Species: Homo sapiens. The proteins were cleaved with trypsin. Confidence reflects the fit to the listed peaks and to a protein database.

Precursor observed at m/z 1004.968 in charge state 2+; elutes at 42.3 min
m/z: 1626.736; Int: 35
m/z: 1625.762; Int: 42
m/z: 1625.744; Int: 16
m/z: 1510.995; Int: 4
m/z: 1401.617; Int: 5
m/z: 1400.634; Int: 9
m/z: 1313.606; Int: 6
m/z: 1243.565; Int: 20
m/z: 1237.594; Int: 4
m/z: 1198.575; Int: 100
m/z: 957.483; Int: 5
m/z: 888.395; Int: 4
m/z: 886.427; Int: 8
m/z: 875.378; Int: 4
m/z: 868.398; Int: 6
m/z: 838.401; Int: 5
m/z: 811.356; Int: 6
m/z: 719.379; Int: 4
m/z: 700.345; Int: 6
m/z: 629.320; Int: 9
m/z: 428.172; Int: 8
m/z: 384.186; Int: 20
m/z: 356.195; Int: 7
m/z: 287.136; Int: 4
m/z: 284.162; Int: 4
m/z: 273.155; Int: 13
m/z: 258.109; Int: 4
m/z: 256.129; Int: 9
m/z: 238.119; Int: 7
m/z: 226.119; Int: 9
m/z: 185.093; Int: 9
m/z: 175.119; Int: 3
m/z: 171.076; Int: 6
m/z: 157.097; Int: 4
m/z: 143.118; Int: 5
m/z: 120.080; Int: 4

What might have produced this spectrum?
  PSAQPQSDPGSAWAGPWGGR (99%)

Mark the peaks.
1198.58: y12
384.19: b4
1625.74: y16
226.12: int QP
629.32: y6
256.13: b3
1400.63: y14
185.09: b2
886.43: y8
238.12: b3-H2O
356.20: a4
700.35: y7
811.36: b8
1313.61: y13
868.40: y17-H2O²⁺
957.48: y9
287.14: int SAQ
157.10: a2
175.12: y1

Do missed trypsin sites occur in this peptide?
No missed cleavages.

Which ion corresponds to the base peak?
At m/z 1198.575: y12, corresponding to the last 12 residues (PGSAWAGPWGGR), charge 1+.

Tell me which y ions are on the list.
y1, y6, y7, y8, y9, y12, y13, y14 and y16.